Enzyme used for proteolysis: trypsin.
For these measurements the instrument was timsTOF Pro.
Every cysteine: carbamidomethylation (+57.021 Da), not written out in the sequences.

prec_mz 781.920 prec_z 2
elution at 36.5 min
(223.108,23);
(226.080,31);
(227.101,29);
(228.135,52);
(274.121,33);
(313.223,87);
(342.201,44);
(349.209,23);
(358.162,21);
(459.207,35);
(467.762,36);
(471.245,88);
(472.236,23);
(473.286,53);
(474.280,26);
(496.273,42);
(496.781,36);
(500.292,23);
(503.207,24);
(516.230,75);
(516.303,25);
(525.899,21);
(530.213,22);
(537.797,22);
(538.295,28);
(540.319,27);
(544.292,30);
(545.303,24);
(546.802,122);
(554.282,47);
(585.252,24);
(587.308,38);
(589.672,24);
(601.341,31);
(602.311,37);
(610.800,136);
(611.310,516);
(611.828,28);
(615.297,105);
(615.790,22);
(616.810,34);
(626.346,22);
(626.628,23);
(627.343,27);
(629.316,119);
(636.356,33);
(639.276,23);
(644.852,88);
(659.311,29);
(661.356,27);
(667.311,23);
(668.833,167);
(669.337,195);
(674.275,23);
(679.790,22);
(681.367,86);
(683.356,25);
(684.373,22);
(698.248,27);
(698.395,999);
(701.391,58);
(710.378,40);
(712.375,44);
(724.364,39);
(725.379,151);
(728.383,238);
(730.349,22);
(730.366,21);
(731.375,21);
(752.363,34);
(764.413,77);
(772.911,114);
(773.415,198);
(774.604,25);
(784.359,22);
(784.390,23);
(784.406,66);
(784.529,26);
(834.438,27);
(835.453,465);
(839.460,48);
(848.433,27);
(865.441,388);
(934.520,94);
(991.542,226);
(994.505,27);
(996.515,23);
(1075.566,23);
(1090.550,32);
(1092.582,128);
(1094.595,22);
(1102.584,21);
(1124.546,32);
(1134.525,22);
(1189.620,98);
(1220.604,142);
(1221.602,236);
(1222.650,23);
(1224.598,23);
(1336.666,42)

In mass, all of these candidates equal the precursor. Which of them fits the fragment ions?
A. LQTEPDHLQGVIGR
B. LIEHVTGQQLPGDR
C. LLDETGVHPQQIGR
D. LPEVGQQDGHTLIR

C, that is, LLDETGVHPQQIGR.

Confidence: almost certain, 99%
Ion assignments:
* 698.40 = y6
* 835.45 = y7
* 865.44 = b8
* 728.38 = b7
* 991.54 = y9
* 773.42 = precursor-NH3^2
* 669.34 = y12^2 M+1
* 668.83 = y12^2
* 725.38 = y13^2
* 1092.58 = y10
* 546.80 = y10^2
* 629.32 = b6
* 772.91 = precursor-H2O^2
* 934.52 = y8
* 471.25 = b4
* 681.37 = y6-NH3
* 473.29 = y4
* 554.28 = b5-H2O
* 342.20 = b3
* 496.27 = y9^2
* 1336.67 = y12
* 710.38 = b7-H2O
* 602.31 = y11-H2O^2
* 467.76 = y8^2
* 459.21 = int. LDET
* 1090.55 = b10
* 601.34 = y5
* 538.30 = y10-H2O^2 M+1
* 1075.57 = y10-NH3
* 537.80 = y10-H2O^2
* 358.16 = int. LDE